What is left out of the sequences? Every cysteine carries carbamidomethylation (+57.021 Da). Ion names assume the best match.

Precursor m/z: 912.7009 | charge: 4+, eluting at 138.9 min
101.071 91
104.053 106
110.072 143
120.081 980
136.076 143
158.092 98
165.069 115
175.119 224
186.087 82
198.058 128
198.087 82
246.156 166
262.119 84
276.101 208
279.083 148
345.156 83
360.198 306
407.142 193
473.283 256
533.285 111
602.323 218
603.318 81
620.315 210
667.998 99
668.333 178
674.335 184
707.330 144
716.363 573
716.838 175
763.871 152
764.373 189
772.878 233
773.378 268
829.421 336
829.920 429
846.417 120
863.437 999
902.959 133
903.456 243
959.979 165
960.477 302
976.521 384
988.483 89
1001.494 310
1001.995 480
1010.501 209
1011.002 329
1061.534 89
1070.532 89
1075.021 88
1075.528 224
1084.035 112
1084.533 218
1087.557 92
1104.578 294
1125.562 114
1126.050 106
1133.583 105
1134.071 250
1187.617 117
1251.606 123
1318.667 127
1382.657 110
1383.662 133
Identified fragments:
y1+ +R	175.119
y2+ +A	246.156
y3+ +N	360.198
y4+ +I	473.283
y5+ +E	602.323
y6+ +N	716.363
y7+ +F	863.437
y8+ +L	976.521
y9+ +Q	1104.578
y10+ +M[Oxidation]	1251.606
y11+ +M	1382.657
b2+ +NA	186.087
b5+ +PLH	533.285
b6+ +S	620.315
b14++	772.878
b15++ +I	829.421
b16++ +F	902.959
b17++ +N	959.979
b18++ +T	1010.501
b19++ +F	1084.035
y7-NH3+	846.417
y9-NH3+	1087.557
y10-CH4SO+	1187.617
b13-H2O++	707.330
b14-H2O++	763.871
b14-NH3++	764.373
b18-H2O++	1001.494
b18-NH3++	1001.995
b19-H2O++	1075.021
b19-NH3++	1075.528
a2+	158.092
int(FN)	262.119
int(M[Oxidation]Q)	276.101
int(MM[Oxidation])	279.083
int(MM[Oxidation]Q)	407.142
imm(Q)	101.071
imm(M)	104.053
imm(H)	110.072
imm(F)	120.081
imm(Y)	136.076
b14++ 13C	773.378
b15++ 13C	829.920
b16++ 13C	903.456
b17++ 13C	960.477
b18++ 13C	1011.002
b19++ 13C	1084.533
y11+ 13C	1383.662
Best candidate: NAPLHSPPSEHYTIIFNTFVMM[Oxidation]QLFNEINAR [likely]; NAPLHSPPSEHYTIIFNTFVM[Oxidation]MQLFNEINAR [long shot]
Precursor neutral mass: 3646.774 Da

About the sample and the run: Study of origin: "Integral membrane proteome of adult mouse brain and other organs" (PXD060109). organism=Mus musculus. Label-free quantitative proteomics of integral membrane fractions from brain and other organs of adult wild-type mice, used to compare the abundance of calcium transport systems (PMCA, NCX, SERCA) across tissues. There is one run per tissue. Recorded for this sample: genotype: wild type; material: forebrain; extract: integral membrane fraction (carbonate-extracted); time: adult. Protease for the digest: trypsin.